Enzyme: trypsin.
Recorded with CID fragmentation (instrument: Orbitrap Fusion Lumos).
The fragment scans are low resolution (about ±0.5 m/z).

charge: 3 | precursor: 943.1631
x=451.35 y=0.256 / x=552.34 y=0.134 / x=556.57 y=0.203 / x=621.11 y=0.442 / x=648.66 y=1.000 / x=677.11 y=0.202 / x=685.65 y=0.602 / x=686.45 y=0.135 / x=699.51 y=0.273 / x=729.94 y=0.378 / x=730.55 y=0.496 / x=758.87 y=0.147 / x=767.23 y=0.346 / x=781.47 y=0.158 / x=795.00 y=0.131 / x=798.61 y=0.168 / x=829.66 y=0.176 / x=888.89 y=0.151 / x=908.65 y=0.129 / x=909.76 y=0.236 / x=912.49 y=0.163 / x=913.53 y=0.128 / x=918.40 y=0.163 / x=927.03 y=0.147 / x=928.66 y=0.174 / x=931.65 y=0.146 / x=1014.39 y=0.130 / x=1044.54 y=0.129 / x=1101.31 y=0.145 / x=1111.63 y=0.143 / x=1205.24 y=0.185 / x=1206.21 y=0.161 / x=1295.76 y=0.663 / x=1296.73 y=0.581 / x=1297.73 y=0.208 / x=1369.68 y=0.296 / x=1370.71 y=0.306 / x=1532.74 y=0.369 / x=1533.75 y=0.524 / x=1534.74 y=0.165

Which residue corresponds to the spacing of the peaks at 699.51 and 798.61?
With a residue mass of 99.07, valine (V) matches the gap of 99.10.

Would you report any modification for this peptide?
Yes. The peptide carries the following: a TMTpro tag on the N-terminus and a TMTpro tag on K19.

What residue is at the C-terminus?
The residue is lysine (K).

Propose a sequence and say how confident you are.
[TMTpro]-FESIMTNLEYPSPSEVFTK[TMTpro], near certain, 99%

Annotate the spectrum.
451.35 = y1; 552.34 = y2; 556.57 = y7^2+; 621.11 = b8^2+; 648.66 = y9^2+; 685.65 = b9^2+; 699.51 = y3; 729.94 = y10^2+; 767.23 = b10^2+; 781.47 = b4; 798.61 = y4; 912.49 = b5; 1111.63 = y7; 1295.76 = y9; 1296.73 = y9 13C; 1369.68 = b9; 1370.71 = b9 13C; 1532.74 = b10

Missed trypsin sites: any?
Missed cleavages: none.

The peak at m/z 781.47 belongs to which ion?
That's b4 at m/z 781.47, in other words the first 4 residues (FESI), charge 1+.

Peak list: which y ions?
y1, y2, y3, y4, y7, y9 and y10.

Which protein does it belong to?
Centromere/kinetochore protein zw10 homolog (ZW10, O43264), residues 277 to 295.